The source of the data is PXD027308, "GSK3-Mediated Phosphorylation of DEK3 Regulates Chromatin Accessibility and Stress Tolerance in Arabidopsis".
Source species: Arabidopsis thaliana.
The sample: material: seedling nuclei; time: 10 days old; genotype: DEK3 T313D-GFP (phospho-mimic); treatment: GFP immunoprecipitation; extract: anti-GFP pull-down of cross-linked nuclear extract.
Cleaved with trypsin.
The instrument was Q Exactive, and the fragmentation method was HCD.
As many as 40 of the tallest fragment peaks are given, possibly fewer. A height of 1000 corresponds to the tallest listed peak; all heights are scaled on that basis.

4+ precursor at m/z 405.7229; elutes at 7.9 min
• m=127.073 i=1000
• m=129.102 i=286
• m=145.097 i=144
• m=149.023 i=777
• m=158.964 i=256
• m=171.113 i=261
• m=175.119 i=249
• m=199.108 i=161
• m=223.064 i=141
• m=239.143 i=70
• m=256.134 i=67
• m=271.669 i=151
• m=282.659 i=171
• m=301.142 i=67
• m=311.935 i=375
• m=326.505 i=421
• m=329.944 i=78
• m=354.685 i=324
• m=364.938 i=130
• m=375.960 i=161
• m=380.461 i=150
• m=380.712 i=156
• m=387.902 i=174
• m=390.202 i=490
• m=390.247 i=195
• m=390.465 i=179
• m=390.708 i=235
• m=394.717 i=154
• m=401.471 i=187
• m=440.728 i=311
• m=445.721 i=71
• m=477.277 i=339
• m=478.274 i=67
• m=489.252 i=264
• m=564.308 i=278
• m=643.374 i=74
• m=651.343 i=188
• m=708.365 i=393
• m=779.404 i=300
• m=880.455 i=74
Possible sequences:
#1 TPKKTSPTAGSSSSKR | firm, 99%
Matched intensity: 53%
Backbone bonds with an ion: 11 of 15
Observed mass: 1618.862 Da
Order taken from the database: K3-S6, S14-K15
Ions assigned: y1 (175.119), y3 (390.247), y4 (477.277), y4++ (239.143), y5 (564.308), y5++ (282.659), y6 (651.343), y7 (708.365), y7++ (354.685), y8 (779.404), y8++ (390.202), y9 (880.455), y9++ (440.728), y10++ (489.252), y10+++ (326.505), y15++++ (380.461), b2 (199.108), b6 (643.374), a2 (171.113), precursor-NH3++++ (401.471), y15++++ isotope (380.712)